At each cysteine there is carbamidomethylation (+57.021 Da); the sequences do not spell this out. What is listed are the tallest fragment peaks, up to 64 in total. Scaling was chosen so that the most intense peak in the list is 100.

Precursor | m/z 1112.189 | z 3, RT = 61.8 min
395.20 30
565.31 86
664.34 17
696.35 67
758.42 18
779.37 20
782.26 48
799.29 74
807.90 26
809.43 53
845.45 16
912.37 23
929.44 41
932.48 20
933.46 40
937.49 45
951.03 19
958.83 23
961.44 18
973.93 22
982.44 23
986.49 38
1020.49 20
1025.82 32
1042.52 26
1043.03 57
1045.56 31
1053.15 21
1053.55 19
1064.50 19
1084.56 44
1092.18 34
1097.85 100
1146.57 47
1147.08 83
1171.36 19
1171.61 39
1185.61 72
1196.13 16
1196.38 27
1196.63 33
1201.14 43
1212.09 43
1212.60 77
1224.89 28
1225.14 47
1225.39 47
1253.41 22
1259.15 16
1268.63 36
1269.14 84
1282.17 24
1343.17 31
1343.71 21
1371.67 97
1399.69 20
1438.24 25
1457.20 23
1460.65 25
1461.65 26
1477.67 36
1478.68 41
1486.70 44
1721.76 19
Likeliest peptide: not identified
Neutral mass: 3333.545 Da

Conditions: Origin (species): Mus musculus. Experimental condition: genotype: humanized sickle cell disease (Townes); material: urinary exosomes. The digesting enzyme was trypsin. Fragmentation: CID; instrument: LTQ Orbitrap.